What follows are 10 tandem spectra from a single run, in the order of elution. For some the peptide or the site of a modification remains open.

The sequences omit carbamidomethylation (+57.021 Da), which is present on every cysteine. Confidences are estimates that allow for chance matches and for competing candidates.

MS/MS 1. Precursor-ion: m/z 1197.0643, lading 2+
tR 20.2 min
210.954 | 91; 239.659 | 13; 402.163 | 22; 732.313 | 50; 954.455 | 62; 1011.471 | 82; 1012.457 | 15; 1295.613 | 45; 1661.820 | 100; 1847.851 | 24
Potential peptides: no confident match

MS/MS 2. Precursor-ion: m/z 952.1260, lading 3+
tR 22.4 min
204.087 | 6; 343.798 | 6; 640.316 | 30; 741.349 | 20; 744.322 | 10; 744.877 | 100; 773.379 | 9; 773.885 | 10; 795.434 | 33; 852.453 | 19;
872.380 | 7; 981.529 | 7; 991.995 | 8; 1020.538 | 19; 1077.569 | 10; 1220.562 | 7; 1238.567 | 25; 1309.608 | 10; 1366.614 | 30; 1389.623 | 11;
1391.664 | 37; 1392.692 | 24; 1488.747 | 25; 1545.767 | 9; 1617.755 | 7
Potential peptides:
  GAP[Oxidation]GEKGEGGP[Oxidation]P[Oxidation]GVAGPP[Oxidation]GGSGPAGPP[Oxidation]GPQGVK | speculative, 30%
Fragment matches: 744.877 y17++ | 773.379 y18++ | 773.885 y18++ isotope | 795.434 y8 | 852.453 y9 | 1020.538 y11 | 1077.569 y12 | 1220.562 b14-H2O | 1238.567 b14 | 1309.608 b15 | 1366.614 b16 | 1391.664 y16 | 1488.747 y17 | 1545.767 y18

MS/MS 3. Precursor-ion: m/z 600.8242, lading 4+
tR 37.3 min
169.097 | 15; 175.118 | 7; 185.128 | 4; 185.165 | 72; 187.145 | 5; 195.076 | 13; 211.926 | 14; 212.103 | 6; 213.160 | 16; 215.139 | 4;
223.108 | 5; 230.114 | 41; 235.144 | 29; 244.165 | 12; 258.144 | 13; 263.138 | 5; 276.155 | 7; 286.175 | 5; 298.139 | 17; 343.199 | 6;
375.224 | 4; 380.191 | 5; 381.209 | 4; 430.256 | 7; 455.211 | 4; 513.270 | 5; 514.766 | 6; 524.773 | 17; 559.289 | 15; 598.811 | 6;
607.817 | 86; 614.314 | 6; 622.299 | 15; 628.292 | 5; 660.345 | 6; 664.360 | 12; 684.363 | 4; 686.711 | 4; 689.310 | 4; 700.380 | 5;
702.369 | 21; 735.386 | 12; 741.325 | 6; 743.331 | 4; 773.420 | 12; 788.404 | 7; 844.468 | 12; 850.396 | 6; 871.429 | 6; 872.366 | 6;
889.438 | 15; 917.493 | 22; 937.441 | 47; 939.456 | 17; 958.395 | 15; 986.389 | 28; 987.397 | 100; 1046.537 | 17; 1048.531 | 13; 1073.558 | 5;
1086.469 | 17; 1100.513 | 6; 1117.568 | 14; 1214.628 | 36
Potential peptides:
  TQLAKN[Deamidated]ETLALPAESKTPEVEK at M+2 | fair, 80%
  TQLAKNETLALPAESKTPEVEK at M+3 | speculative, 10%
Protein: Target of Nesh-SH3 (ABI3BP, Q7Z7G0)
Species: Homo sapiens
Fragment matches (best match): 212.103 b2-H2O | 230.114 b2 | 258.144 y2-H2O | 276.155 y2 | 286.175 internal TLA | 298.139 internal PAE | 343.199 b3 | 375.224 y3 | 455.211 internal PEVE | 513.270 internal PAESK | 514.766 y9-H2O++ | 559.289 y10++ | 598.811 y11-H2O++ | 607.817 y11++ | 614.314 internal PAESKT | 664.360 y12++ | 684.363 y6-H2O | 702.369 y6 | 917.493 y8 | 1046.537 y9 | 1117.568 y10 | 1214.628 y11

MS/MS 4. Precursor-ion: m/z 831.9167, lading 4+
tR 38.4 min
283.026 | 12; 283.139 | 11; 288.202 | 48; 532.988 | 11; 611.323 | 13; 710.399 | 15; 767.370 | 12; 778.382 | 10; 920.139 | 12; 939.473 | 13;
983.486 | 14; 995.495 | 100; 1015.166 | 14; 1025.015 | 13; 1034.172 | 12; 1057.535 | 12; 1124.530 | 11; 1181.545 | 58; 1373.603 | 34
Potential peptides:
  GPAGPMGLTGRP[Oxidation]GPVGP[Oxidation]P[Oxidation]GSGGLKGEP[Oxidation]GDVGPQGPR | speculative, 15%
  GPAGPMGLTGRP[Oxidation]GP[Oxidation]VGPP[Oxidation]GSGGLKGEP[Oxidation]GDVGPQGPR | speculative, 15%
Fragment matches (best match): 283.139 b4 | 611.323 y6 | 710.399 y7 | 995.495 b11 | 1057.535 y34+++ | 1124.530 y11 | 1181.545 y12

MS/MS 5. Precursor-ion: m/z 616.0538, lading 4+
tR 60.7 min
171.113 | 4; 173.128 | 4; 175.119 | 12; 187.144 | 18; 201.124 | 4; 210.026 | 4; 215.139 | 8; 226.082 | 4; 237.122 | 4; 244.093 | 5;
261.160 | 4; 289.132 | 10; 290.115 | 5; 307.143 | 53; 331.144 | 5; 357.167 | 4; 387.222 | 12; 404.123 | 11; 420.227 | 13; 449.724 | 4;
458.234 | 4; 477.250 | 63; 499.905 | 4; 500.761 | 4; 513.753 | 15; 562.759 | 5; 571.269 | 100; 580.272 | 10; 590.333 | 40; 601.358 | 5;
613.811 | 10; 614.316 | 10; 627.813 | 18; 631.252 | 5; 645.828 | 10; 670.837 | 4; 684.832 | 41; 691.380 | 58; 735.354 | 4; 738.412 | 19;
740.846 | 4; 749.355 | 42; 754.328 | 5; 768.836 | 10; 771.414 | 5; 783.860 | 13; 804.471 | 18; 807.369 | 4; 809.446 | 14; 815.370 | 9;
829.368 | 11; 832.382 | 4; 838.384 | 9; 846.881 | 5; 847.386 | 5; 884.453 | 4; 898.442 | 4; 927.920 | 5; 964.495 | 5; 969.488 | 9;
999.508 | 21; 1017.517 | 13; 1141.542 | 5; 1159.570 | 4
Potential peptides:
  RLNLTHCQDIN[Deamidated]ECLTLGLCK at M+2 | tentative, 45%
  RLN[Deamidated]LTHCQDINECLTLGLCK at M+2 | speculative, 25%
  RLNLTHCQDINECLTLGLCK at M+3 | speculative, 10%
  RLNLTHCQ[Deamidated]DINECLTLGLCK at M+2 | speculative, 10%
Protein: Latent-transforming growth factor beta-binding protein 2 (LTBP2, Q14767)
Species: Homo sapiens
Fragment matches (best match): 289.132 y2-H2O | 290.115 y2-NH3 | 307.143 y2 | 331.144 internal GLC | 404.123 internal CQD | 420.227 y3 | 477.250 y4 | 590.333 y5 | 691.380 y6 | 804.471 y7 | 964.495 y8

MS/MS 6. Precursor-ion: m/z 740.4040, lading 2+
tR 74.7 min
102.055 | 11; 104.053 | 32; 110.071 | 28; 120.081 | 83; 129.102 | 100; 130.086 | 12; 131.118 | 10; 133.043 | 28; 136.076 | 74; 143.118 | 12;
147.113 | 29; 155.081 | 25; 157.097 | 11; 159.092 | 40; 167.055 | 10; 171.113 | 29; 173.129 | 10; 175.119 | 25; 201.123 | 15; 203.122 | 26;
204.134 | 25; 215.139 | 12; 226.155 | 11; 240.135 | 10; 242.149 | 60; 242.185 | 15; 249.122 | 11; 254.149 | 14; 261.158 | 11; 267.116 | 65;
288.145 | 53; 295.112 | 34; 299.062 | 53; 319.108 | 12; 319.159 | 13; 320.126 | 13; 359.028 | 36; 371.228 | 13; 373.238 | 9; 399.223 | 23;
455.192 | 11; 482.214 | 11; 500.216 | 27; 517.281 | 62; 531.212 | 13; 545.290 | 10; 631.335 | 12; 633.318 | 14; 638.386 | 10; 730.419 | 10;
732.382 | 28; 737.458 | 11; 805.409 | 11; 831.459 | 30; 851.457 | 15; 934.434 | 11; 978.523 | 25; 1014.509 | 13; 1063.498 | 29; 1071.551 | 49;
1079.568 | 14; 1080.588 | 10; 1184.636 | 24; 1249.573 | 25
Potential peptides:
  VAN[Deamidated]LTFVVNSLDGK at M+2 | good, 90%
Protein: Fibroleukin (FGL2, Q14314)
Species: Homo sapiens
Fragment matches: 120.081 immonium F | 129.102 y1-H2O | 130.086 y1-NH3 | 143.118 a2 | 147.113 y1 | 171.113 b2 | 204.134 y2 | 319.159 y3 | 371.228 a4 | 399.223 b4 | 633.318 y6 | 732.382 y7 | 831.459 y8 | 978.523 y9 | 1079.568 y10

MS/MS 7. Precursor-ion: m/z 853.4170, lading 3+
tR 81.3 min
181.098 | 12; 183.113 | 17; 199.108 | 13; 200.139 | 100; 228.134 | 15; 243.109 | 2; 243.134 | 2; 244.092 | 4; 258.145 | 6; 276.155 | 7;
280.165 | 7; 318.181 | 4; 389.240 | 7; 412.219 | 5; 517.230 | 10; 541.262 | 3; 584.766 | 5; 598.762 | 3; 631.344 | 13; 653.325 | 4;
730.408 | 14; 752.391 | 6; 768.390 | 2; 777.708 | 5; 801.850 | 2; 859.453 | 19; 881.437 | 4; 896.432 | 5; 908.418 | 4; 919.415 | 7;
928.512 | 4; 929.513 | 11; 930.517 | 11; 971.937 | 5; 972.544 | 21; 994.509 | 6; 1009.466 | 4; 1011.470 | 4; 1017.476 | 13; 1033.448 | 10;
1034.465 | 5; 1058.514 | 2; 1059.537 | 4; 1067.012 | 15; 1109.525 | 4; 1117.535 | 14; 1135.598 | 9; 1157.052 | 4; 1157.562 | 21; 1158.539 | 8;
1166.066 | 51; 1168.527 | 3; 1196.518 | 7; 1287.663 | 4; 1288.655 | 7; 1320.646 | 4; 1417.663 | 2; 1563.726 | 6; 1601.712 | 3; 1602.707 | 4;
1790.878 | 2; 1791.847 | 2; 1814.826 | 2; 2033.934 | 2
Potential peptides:
  NIPTVNENLENYYLEVNQLEK with a sodium ion in place of a proton (+21.982 Da); the site is not settled | good, 90%
Protein: Lumican (LUM, P51884)
Species: Homo sapiens
Fragment matches: 181.098 internal PT-H2O | 199.108 internal PT | 200.139 a2 | 228.134 b2 | 243.109 internal NQ | 243.134 internal LE | 244.092 internal NE | 258.145 y2-H2O | 276.155 y2 | 389.240 y3 | 412.219 internal PTVN | 541.262 internal PTVNE | 631.344 y5 | 730.408 y6 | 768.390 b7 | 777.708 y19+++ | 881.437 y7 | 994.509 y8 | 1017.476 y16++ | 1058.514 y17-NH3++ | 1067.012 y17++ | 1117.535 y18++ | 1157.052 y19-H2O++ | 1157.562 y9 | 1166.066 y19++ | 1320.646 y10 | 1417.663 y11-NH3 | 1563.726 y12 | 1790.878 y14 | 2033.934 y16

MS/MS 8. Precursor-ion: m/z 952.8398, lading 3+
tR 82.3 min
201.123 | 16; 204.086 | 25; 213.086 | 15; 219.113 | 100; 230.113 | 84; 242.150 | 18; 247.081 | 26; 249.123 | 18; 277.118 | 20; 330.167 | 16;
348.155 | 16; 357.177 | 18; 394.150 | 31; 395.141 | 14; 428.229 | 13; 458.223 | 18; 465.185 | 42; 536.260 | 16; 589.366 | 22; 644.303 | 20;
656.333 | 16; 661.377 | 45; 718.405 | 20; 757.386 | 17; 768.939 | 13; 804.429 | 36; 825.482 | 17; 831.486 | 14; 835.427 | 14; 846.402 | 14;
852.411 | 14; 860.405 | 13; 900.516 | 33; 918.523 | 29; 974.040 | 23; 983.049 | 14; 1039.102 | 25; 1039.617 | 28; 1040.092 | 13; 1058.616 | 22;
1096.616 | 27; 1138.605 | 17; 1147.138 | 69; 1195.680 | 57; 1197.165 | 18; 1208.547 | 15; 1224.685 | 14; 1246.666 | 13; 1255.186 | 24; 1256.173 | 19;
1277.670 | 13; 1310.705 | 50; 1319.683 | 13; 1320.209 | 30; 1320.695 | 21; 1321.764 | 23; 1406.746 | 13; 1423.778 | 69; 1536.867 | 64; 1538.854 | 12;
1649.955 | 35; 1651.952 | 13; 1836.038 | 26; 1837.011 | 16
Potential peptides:
  AFENVTDLQWLILDHNLLENSKIK at M+3 | fair, 65%
  AFEN[Deamidated]VTDLQWLILDHNLLENSKIK at M+2 | speculative, 30%
Protein: Lumican (LUM, P51884)
Species: Homo sapiens
Fragment matches (best match): 201.123 internal VT | 219.113 b2 | 242.150 internal LQ | 249.123 internal FE-CO | 277.118 internal FE | 330.167 internal TDL | 348.155 b3 | 357.177 internal DLQ | 428.229 internal LQW | 458.223 internal TDLQ | 589.366 y5 | 644.303 b6-H2O | 718.405 y6 | 768.939 y13++ | 825.482 y14++ | 831.486 y7 | 918.523 y15++ | 974.040 y16-NH3++ | 1039.102 y17++ | 1058.616 y9 | 1096.616 y18++ | 1138.605 y19-NH3++ | 1147.138 y19++ | 1195.680 y10 | 1310.705 y11 | 1406.746 y12-NH3 | 1423.778 y12 | 1536.867 y13 | 1649.955 y14 | 1836.038 y15

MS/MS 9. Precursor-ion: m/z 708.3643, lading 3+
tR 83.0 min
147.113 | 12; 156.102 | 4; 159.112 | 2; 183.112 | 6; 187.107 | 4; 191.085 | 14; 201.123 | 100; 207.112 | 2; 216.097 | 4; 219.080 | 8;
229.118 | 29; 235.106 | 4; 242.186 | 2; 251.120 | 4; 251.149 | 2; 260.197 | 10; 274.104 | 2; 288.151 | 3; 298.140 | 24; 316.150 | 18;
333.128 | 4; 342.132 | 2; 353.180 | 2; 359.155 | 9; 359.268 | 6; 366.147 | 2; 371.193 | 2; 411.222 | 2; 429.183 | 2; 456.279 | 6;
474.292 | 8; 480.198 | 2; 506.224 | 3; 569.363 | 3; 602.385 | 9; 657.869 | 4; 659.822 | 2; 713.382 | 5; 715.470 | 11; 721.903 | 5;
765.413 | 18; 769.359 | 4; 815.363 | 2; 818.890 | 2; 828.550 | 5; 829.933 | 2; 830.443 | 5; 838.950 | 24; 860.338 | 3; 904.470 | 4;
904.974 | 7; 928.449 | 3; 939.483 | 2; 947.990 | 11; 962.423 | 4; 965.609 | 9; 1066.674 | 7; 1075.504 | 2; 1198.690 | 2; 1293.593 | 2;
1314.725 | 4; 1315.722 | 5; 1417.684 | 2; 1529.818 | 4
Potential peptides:
  DLSMFSQN[Deamidated]MTHIIKDVIK at M+2 | tentative, 60%
  DLSMFSQ[Deamidated]NMTHIIKDVIK at M+2 | speculative, 20%
  DLSMFSQNMTHIIKDVIK at M+3 | speculative, 10%
Protein: Collagen alpha-6(VI) chain (COL6A6, A6NMZ7)
Species: Homo sapiens
Fragment matches (best match): 147.113 y1 | 191.085 internal SM-CO | 201.123 a2 | 207.112 internal FS-CO | 216.097 internal SQ | 219.080 internal SM | 229.118 b2 | 235.106 internal FS | 242.186 y2-H2O | 251.149 internal HI | 260.197 y2 | 288.151 a3 | 298.140 b3-H2O | 316.150 b3 | 359.268 y3 | 366.147 internal SMF | 429.183 b4-H2O | 456.279 y4-H2O | 474.292 y4 | 602.385 y5 | 715.470 y6 | 828.550 y7 | 965.609 y8 | 1066.674 y9

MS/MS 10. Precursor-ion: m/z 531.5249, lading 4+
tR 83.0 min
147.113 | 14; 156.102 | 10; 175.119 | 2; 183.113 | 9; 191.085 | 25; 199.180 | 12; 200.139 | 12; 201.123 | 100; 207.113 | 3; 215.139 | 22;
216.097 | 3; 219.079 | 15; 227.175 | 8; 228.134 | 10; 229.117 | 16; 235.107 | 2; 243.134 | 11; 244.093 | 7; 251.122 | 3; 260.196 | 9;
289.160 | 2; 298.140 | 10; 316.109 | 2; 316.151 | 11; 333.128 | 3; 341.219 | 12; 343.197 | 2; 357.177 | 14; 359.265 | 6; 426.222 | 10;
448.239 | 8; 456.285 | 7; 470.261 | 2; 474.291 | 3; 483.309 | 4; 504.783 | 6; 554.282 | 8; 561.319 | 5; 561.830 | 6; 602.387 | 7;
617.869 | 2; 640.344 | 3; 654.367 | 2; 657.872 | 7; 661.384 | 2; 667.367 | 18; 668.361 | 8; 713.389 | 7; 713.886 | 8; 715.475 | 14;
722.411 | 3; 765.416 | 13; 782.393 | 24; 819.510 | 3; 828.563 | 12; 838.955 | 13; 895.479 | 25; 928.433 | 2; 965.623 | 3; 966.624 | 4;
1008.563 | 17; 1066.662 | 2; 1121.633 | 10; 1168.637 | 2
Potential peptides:
  DLSMFSQN[Deamidated]MTHIIKDVIK at M+2 | tentative, 60%
  DLSMFSQ[Deamidated]NMTHIIKDVIK at M+2 | speculative, 20%
  DLSMFSQNMTHIIKDVIK at M+3 | speculative, 10%
Protein: Collagen alpha-6(VI) chain (COL6A6, A6NMZ7)
Species: Homo sapiens
Fragment matches (best match): 147.113 y1 | 201.123 a2 | 229.117 b2 | 260.196 y2 | 298.140 b3-H2O | 316.151 b3 | 343.197 internal KDV | 359.265 y3 | 456.285 y4-H2O | 474.291 y4 | 483.309 y8++ | 602.387 y5 | 715.475 y6 | 828.563 y7 | 965.623 y8 | 966.624 y8 isotope | 1066.662 y9

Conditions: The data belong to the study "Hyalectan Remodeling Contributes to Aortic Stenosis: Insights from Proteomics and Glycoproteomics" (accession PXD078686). The sample analysed here came from Homo sapiens. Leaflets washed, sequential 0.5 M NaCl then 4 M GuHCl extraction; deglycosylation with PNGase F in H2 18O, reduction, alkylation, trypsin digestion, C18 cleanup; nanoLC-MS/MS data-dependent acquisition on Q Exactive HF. Sample details: material: aortic valve leaflet; extract: 4 M guanidine hydrochloride extract (core matrisome), deglycosylated. Digested with trypsin. Mass spectrometer Q Exactive HF, fragmentation HCD.